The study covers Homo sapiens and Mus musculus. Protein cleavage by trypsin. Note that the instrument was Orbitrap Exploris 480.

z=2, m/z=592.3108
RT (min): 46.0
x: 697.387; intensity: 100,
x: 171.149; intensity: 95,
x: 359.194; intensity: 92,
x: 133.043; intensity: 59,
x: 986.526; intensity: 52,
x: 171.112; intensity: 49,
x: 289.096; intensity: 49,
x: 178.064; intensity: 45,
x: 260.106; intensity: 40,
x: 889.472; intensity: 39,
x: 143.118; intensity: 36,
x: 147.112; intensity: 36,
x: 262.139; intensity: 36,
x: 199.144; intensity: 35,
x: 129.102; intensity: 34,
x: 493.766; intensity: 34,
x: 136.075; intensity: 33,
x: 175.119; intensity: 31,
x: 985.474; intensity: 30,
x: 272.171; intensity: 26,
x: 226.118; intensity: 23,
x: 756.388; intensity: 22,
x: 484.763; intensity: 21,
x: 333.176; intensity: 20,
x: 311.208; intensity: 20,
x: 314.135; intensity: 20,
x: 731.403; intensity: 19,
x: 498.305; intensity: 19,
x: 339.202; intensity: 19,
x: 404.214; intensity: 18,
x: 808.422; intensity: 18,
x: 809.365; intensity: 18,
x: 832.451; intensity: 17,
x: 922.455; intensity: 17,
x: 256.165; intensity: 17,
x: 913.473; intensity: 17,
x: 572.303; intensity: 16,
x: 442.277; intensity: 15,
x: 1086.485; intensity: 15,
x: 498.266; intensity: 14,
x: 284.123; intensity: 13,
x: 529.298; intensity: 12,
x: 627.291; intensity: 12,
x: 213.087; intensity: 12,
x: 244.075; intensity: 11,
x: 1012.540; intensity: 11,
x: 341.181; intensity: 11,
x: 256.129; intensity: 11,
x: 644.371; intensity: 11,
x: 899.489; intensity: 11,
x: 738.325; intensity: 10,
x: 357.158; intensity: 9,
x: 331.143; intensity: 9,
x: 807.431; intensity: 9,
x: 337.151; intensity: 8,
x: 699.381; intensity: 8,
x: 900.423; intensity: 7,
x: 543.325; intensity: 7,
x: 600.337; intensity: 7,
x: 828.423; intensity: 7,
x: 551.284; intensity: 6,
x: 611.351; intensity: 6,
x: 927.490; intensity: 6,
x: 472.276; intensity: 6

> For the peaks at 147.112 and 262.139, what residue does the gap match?
Here the gap is 115.027, a match for aspartate (D) with its residue mass of 115.027.

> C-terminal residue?
K, that is, lysine.

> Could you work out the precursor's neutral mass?
1182.607 Da = 2 × (m/z − 1.00728).

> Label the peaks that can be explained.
{"y1-H2O": 129.102, "imm C(cam)": 133.043, "y1": 147.112, "a2": 171.149, "b2": 199.144, "internal-PAG": 226.118, "y2": 262.139, "internal-PAGL": 339.202, "y3-H2O": 341.181, "y3": 359.194, "y4": 472.276, "y5": 529.298, "internal-PAGLPD": 551.284, "y6": 600.337, "y7": 697.387, "y8-NH3": 808.422, "y9": 985.474}

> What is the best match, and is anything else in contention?
VVC(cam)QPAGLPDK
Chance of being right: 99%
Competing matches: -

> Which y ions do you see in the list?
y1, y2, y3, y4, y5, y6, y7 and y9.

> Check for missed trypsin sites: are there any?
Count: 0.

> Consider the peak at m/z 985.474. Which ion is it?
Identity of m/z 985.474: y9 - the last 9 residues (CQPAGLPDK), charge 1+.

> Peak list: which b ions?
b2.